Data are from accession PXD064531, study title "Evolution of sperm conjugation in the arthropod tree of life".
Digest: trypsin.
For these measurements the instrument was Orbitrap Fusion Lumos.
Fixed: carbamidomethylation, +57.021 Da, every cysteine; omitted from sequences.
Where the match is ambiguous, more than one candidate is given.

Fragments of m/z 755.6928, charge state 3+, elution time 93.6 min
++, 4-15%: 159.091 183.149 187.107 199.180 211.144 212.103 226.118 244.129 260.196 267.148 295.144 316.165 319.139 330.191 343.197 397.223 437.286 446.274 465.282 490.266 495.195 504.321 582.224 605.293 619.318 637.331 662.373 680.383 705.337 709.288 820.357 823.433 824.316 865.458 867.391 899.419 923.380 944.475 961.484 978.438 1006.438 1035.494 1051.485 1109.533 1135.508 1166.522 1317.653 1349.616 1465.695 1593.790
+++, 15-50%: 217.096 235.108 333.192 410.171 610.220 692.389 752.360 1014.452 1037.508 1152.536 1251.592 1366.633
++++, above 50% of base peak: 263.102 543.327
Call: FDFFDKVDVN(+0.98)GDNAHPLWK - almost certain, 99%
Chemical formula: C106H145N25O31
Explained intensity: 62%
Cleavages seen: 13 of 18
Order not shown by the fragments: F1-D2, F4-D5, G11-D12, N13-A14, W18-K19
Fragment annotation:
* 159.091 = immonium W
* 183.149 = int. PL-CO
* 211.144 = int. PL
* 235.108 = a2
* 244.129 = int. DK
* 263.102 = b2
* 267.148 = int. FF-CO
* 295.144 = int. FF
* 316.165 = y2-NH3
* 333.192 = y2
* 343.197 = int. DKV
* 397.223 = int. PLW
* 410.171 = b3
* 446.274 = y3
* 490.266 = int. FDKV
* 543.327 = y4
* 680.383 = y5
* 865.458 = y7
* 899.419 = b7
* 1014.452 = b8
* 1037.508 = y9
* 1135.508 = y10-NH3
* 1152.536 = y10
* 1251.592 = y11
* 1349.616 = y12-NH3
* 1366.633 = y12
* 1465.695 = y13
* 1593.790 = y14